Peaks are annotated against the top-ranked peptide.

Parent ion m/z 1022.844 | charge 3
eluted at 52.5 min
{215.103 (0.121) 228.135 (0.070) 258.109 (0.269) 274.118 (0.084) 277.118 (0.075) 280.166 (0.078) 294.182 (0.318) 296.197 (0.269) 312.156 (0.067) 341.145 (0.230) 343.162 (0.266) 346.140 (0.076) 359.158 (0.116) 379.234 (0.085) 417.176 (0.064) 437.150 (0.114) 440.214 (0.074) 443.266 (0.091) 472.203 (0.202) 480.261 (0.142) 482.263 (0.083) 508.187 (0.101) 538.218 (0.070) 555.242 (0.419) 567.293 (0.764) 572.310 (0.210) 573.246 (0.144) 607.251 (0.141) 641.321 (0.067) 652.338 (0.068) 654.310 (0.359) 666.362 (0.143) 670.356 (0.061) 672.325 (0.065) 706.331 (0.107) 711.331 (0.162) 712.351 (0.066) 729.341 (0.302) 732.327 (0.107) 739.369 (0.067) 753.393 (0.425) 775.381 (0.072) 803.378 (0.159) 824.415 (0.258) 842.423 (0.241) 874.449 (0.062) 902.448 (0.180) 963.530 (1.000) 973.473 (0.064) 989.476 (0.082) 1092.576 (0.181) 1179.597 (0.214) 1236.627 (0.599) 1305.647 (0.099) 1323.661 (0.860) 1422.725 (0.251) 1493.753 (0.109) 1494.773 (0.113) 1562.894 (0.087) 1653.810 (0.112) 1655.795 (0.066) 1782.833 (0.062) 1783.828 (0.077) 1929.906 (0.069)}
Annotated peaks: 294.182 y_2 +FK | 480.261 y_3 +W | 567.293 y_4 +S | 666.362 y_5 +V | 753.393 y_6 +S | 963.530 y_8 +PI | 482.263 y_8(2+) | 1092.576 y_9 +E | 1179.597 y_10 +S | 1236.627 y_11 +G | 1323.661 y_12 +S | 1422.725 y_13 +V | 1493.753 y_14 +A | 1653.810 y_15 +C[Carbamidomethyl] | 1782.833 y_16 +E | 1929.906 y_17 +F | 215.103 b_2 +DV | 343.162 b_3 +Q | 472.203 b_4 +E | 573.246 b_5 +T | 672.325 b_6 +V | 729.341 b_7 +G | 842.423 b_8 +L | 1305.647 y_12-18 | 555.242 b_5-18 | 654.310 b_6-18 | 711.331 b_7-18 | 824.415 b_8-18 | 228.135 int. VQ | 258.109 int. QE | 274.118 int. SW | 277.118 int. FE | 296.197 int. PVV | 341.145 int. QET-18 | 359.158 int. QET | 437.150 int. FEC[Carbamidomethyl] | 443.266 int. PVVF | 508.187 int. FEC[Carbamidomethyl]A | 572.310 int. PVVFE | 670.356 int. PISVSW | 1783.828 y_16+i
Rank 1: DVQETVGLPVVFEC[Carbamidomethyl]AVSGSEPISVSWFK - 0.99
Molecular formula: C139H212N32O44S
Theoretical neutral mass: 3065.5056 Da
Bonds covered: 22 of 27
Neutral mass: 3065.510 Da
Residues the ladder does not order: D1-V2, P9-V11, P21-I22, F27-K28

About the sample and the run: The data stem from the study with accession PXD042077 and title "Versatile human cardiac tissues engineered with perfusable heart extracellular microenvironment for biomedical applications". The sample was sourced from Sus scrofa domesticus. Digestion enzyme: trypsin. The measurements used Q Exactive HF as the mass spectrometer and HCD for fragmentation.